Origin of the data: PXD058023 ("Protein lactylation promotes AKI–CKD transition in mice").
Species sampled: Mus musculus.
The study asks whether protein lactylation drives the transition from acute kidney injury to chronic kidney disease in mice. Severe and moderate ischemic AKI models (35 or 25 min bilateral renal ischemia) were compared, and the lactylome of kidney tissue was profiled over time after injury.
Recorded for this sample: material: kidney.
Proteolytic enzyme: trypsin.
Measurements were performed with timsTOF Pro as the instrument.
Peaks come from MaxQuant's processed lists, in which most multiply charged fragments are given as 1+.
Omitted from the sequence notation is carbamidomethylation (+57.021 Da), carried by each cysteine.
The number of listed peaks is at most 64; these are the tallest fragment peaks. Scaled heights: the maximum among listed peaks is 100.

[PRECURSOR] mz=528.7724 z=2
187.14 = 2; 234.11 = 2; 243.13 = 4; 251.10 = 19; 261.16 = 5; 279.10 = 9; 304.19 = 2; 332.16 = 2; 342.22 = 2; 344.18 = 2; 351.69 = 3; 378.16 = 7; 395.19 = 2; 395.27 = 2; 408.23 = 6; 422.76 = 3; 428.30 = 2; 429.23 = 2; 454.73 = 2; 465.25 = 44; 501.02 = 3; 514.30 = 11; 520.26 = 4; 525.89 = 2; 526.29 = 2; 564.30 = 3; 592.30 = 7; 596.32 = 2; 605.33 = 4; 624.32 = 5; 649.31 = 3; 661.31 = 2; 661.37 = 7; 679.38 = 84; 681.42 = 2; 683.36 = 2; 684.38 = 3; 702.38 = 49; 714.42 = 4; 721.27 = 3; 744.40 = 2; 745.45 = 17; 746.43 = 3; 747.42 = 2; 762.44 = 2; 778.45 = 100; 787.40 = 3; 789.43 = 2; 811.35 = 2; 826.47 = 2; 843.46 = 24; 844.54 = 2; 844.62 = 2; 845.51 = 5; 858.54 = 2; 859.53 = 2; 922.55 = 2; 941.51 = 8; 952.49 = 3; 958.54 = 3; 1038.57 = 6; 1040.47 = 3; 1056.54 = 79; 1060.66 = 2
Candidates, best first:
1) DYVK[hydroxyisobutyryl]GFGGK | 0.90
Calculated mass: 1055.5288 Da; Precursor mass error: +1.4 ppm; Matched intensity: 63%; Cleavages seen: 6 of 8; Protein's organism: Mus musculus; Precursor neutral mass: 1055.530 Da; Order not fixed by the main ion series: G7-K9
Fragment annotation:
* 778.45 = y7
* 679.38 = y6
* 1056.54 = precursor
* 465.25 = y5
* 251.10 = a2
* 279.10 = b2
* 941.51 = y8
* 378.16 = b3
* 592.30 = b4
* 408.23 = y4
* 261.16 = y3
* 520.26 = precursor-NH3++
* 564.30 = a4
* 649.31 = b5